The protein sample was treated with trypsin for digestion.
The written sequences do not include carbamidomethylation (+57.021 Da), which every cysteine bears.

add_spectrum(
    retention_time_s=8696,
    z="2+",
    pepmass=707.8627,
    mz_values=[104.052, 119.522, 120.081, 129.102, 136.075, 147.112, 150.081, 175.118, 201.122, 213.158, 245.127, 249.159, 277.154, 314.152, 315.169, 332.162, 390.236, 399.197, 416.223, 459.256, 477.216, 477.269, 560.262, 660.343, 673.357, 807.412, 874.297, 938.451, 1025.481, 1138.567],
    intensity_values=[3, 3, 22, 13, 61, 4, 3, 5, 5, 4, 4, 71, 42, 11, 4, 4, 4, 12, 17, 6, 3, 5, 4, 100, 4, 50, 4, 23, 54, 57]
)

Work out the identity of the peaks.
104.05 Imm-M, 120.08 Imm-F, 136.08 Imm-Y, 175.12 y1, 201.12 int(LS), 245.13 int(FP), 249.16 a2, 277.15 b2, 314.15 int(LSM-H2O), 332.16 int(LSM), 390.24 b3, 399.20 y4-NH3, 416.22 y4, 459.26 b4-H2O, 477.27 b4, 660.34 y6, 807.41 y7, 938.45 y8, 1025.48 y9, 1138.57 y10

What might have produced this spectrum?
1) YILSMFPFPSGR: 99%